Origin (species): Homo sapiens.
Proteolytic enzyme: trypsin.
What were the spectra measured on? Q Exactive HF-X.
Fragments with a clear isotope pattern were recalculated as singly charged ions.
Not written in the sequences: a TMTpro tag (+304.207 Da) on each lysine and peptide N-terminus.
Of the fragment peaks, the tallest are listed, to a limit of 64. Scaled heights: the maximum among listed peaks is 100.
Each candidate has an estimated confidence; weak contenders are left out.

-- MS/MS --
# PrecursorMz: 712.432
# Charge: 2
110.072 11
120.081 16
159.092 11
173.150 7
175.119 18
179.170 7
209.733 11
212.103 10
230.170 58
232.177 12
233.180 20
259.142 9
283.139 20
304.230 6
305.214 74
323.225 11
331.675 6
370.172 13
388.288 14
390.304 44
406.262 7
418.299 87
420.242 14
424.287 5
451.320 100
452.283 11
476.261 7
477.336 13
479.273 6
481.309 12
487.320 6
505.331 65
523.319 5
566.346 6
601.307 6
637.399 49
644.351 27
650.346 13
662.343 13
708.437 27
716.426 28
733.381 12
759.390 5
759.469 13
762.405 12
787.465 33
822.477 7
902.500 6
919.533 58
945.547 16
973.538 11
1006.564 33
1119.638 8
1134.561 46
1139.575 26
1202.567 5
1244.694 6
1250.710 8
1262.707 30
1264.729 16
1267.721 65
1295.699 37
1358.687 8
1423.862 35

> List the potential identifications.
LSPNAWK
Match confidence: 99%

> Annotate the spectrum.
immonium W 159.092 | internal PN 212.103 | internal PNA 283.139 | whole tag 305.214 | internal SPNA 370.172 | a1 390.304 | b1 418.299 | y1 451.320 | a2 477.336 | b2-18 487.320 | b2 505.331 | y2 637.399 | y3 708.437 | b4 716.426 | a5 759.469 | b5 787.465 | y4 822.477 | y5-17 902.500 | y5 919.533 | a6 945.547 | b6 973.538 | y6 1006.564 | p 1423.862

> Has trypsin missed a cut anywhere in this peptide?
Count: 0.

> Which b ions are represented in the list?
b1, b2, b4, b5 and b6.

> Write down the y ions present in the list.
y1, y2, y3, y4, y5 and y6.

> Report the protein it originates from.
2,4-dienoyl-CoA reductase [(3E)-enoyl-CoA-producing], mitochondrial (DECR1, Q16698), residues 156 to 162.